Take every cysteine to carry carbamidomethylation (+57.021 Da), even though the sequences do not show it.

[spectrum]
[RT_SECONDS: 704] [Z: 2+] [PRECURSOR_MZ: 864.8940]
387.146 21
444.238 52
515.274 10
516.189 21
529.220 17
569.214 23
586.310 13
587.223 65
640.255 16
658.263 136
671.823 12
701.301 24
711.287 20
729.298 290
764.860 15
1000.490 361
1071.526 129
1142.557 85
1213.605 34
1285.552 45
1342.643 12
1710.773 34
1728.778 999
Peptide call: AEGEEAAAPSTEAAPAEK [0.99]
PTMs: none
Precursor mass error: -6.7 ppm
Matched intensity: 98%
Bonds covered: 9 of 17
Protein: RRM domain-containing protein (PDIGIT_LOCUS10049, A0A9W4UMH0)
Residues: 339-356
Protein's organism: Periconia digitata
Neutral mass: 1727.773 Da
Peak identities: 1728.78 (precursor+), 1000.49 (y10+), 729.30 (b8+), 658.26 (b7+), 1071.53 (y11+), 1142.56 (y12+), 587.22 (b6+), 444.24 (y4+), 1285.55 (b14+), 1213.61 (y13+), 701.30 (a8+), 569.21 (b6-H2O+), 387.15 (b4+), 516.19 (b5+), 711.29 (b8-H2O+), 640.26 (b7-H2O+), 764.86 (y16++), 586.31 (y6+), 671.82 (y14++), 1342.64 (y14+), 515.27 (y5+)

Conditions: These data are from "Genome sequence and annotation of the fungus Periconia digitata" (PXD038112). Taxon: Periconia digitata. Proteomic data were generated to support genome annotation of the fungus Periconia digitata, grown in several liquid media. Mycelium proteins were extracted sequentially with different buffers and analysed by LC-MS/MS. Experimental condition: strain: Y3 (CNCM I-4278); material: mycelium. enzyme=trypsin. Spectra from timsTOF Pro.